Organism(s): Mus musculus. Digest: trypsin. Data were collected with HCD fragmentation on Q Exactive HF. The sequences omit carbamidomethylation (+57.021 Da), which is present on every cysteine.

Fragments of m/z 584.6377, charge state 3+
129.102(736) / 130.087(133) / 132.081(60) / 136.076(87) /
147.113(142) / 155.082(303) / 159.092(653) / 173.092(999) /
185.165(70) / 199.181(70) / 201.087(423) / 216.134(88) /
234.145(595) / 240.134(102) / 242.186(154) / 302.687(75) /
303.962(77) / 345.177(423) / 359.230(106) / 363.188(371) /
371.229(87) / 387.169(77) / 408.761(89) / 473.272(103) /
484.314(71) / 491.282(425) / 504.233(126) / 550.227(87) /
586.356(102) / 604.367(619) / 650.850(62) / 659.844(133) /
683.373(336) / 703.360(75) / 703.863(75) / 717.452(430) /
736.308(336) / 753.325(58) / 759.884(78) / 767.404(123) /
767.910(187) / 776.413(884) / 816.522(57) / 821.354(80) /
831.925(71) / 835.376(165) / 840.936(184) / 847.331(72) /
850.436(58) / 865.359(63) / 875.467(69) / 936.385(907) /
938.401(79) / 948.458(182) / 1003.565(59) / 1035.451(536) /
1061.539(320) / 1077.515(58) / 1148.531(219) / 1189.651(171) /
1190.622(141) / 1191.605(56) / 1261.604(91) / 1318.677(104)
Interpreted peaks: [(147.113, "y(1)"), (234.145, "y(2)"), (363.188, "y(3)"), (491.282, "y(4)"), (604.367, "y(5)"), (302.687, "y(5)^2"), (717.452, "y(6)"), (359.230, "y(6)^2"), (816.522, "y(7)"), (408.761, "y(7)^2"), (683.373, "y(11)^2"), (776.413, "y(12)^2"), (840.936, "y(13)^2"), (201.087, "b(2)"), (387.169, "b(3)"), (550.227, "b(4)"), (821.354, "b(6)"), (936.385, "b(7)"), (1035.451, "b(8)"), (1148.531, "b(9)"), (759.884, "b(12)^2"), (129.102, "y(1)-H2O"), (130.087, "y(1)-NH3"), (216.134, "y(2)-H2O"), (345.177, "y(3)-H2O"), (473.272, "y(4)-H2O"), (586.356, "y(5)-H2O"), (767.404, "y(12)-H2O^2"), (831.925, "y(13)-H2O^2"), (173.092, "a(2)"), (242.186, "internal LK"), (371.229, "internal LKE"), (484.314, "internal LLKE"), (136.076, "imm Y"), (159.092, "imm W"), (767.910, "y(12)-H2O^2 13C")]
Peptide call: AEWYRDDVLLKESK
Estimated confidence: almost certain, 99%
Elemental formula: C79H122N20O25 | Precursor error: +1.3 ppm | Explained intensity: 77% | Backbone bonds with an ion: 12 of 13 | Taxon: Mus musculus | Neutral mass: 1750.891 Da | Residues whose order the peaks leave open: R5-D6